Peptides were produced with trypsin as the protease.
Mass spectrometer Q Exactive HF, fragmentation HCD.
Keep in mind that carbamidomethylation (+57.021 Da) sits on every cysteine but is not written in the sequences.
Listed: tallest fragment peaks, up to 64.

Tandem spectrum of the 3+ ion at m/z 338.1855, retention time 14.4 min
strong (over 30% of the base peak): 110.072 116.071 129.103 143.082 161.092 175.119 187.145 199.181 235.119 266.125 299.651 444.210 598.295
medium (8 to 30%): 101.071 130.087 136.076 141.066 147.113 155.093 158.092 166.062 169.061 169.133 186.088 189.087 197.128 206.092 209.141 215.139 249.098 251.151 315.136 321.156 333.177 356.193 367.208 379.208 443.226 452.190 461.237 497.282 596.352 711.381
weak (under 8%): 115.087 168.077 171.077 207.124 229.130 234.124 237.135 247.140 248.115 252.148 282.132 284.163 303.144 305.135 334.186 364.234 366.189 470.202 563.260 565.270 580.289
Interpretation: STLIHQGEK
How sure: 0.99
Runners-up: none in contention
Formula: C43H73N13O15; Monoisotopic mass: 1011.5349 Da; Precursor error: -0.2 ppm; Explained intensity: 44%; Bond coverage: 6 of 8; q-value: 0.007; Precursor neutral mass: 1011.535 Da; Residues the ladder does not order: S1-T2, G7-E8
Labelled peaks: imm Q 101.071, imm H 110.072, y1-18 129.103, y1-17 130.087, y1 147.113, a2 161.092, b2-18 171.077, b2 189.087, b3-18 284.163, y5^2 299.651, y3 333.177, y6^2 356.193, internal-LIH 364.234, internal-IHQ 379.208, y4-18 443.226, y4-17 444.210, internal-HQGE 452.190, y4 461.237, y5-18 580.289, y5 598.295, y6 711.381